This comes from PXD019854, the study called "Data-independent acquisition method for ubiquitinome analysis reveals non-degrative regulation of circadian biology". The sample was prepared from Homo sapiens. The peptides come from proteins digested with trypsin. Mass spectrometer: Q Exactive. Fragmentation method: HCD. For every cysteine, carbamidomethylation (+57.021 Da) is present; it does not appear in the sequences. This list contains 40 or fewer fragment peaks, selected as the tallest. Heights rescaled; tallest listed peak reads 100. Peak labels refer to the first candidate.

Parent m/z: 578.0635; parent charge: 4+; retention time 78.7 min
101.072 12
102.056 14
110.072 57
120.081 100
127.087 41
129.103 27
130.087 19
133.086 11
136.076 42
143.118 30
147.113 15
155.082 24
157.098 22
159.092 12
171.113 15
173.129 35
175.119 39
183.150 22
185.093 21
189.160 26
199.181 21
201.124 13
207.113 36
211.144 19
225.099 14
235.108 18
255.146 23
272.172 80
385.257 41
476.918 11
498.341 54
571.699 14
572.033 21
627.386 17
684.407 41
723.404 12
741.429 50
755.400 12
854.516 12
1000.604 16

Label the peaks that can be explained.
175.119: y1
272.172: y2
385.257: y3
498.341: y4
627.386: y5
684.407: y6
741.429: y7
854.516: y8
755.400: y12++
211.144: b2
255.146: y2-NH3
183.150: a2
143.118: LG-CO internal
157.098: PS-CO internal
171.113: LG internal
185.093: PS internal
207.113: SF-CO internal
235.108: SF internal
102.056: imm. E
110.072: imm. H
120.081: imm. F

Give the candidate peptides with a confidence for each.
LPSFELLHK[GG]EM[Oxidation]LGGEIIPR
Confidence: confident, 99%
Alternative assignments: nothing close

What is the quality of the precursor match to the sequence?
The theoretical m/z is 578.0635, which gives an error of 0.0 ppm.

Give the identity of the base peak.
The identity of the m/z 120.081 peak is imm. F: the immonium ion of phenylalanine.